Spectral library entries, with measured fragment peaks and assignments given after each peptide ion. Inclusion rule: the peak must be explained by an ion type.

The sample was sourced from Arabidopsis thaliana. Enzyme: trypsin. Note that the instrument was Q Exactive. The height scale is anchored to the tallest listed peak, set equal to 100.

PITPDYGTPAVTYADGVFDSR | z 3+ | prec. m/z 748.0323
120.08 72 imm(F)
136.08 100 imm(Y)
141.10 7 int PA-CO
143.12 7 int AV-CO
159.08 5 int GT
169.10 12 int PA
171.11 4 int AV
173.13 13 int VT-CO
175.12 18 y1
183.12 7 int VT-H2O
183.15 20 a2
185.09 4 int PD-CO
187.15 7 int IT-CO
197.13 4 int IT-H2O
201.12 18 int VT
207.12 8 int YA-CO
211.15 17 b2
213.09 4 int PD
215.14 8 int IT
235.11 4 int YA
237.12 14 int TY-CO
262.15 40 y2
265.12 4 int TY
312.16 4 y5(2+)
312.19 9 b3
359.17 8 y3-H2O
377.18 3 y3
524.26 13 y4
623.32 4 y5
680.34 41 y6
687.34 7 b6
744.36 3 b7
795.37 28 y7
827.40 19 b8-H2O
845.41 17 b8
866.41 41 y8
995.48 8 b10-H2O
1013.50 13 b10
1029.47 19 y9
1130.52 18 y10
1195.59 7 b12-H2O
1229.60 4 y11
Probability: 99%

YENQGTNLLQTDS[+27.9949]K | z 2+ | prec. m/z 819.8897
129.10 35 y1-H2O
130.09 6 y1-NH3
136.08 100 imm(Y)
147.11 24 y1
244.13 8 y2-H2O
262.14 24 y2
265.12 58 a2
293.11 56 b2
377.17 9 y3
407.16 20 b3
478.22 44 y4
589.25 30 y5-NH3
606.28 44 y5
719.36 47 y6
832.44 19 y7
946.47 27 y8
1047.53 22 y9
1104.56 64 y10
Probability: 90%

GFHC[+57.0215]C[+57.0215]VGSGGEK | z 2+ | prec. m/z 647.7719
120.08 22 imm(F)
129.10 90 y1-H2O
130.09 49 y1-NH3
147.11 61 y1
177.10 12 a2
187.07 10 int GE
258.15 12 y2-H2O
276.16 8 y2
298.10 24 int HC[+57.0215]
324.15 65 b3-H2O
333.18 11 y3
342.16 45 b3
372.19 29 y4-H2O
390.20 23 y4
477.23 7 y5
534.26 45 y6
545.73 90 y10(2+)
633.32 32 y7
793.35 50 y8
953.39 100 y9
1090.45 7 y10
Probability: 99%

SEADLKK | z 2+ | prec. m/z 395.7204
129.10 100 y1-H2O
130.09 17 y1-NH3
147.11 25 y1
189.09 98 a2
217.08 50 b2
257.20 4 y2-H2O
275.21 19 y2
298.11 4 int EAD-H2O
316.12 3 int EAD
343.20 16 y6-H2O(2+)
388.29 25 y3
503.32 14 y4
574.36 78 y5
703.40 14 y6
Probability: 99%

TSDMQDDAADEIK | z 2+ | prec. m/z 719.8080
129.10 39 y1-H2O
130.09 26 y1-NH3
147.11 38 y1
161.09 41 a2
171.08 28 b2-H2O
189.09 27 b2
260.20 21 y2
286.11 48 b3-H2O
304.12 100 b3
371.23 14 y3-H2O
389.24 7 y3
435.16 4 b4
504.27 22 y4
575.30 22 y5
646.35 26 y6
761.37 35 y7
876.40 82 y8
986.46 10 y9-H2O
987.43 50 y9-NH3
1004.46 41 y9
1135.50 24 y10
1250.53 26 y11
Probability: 99%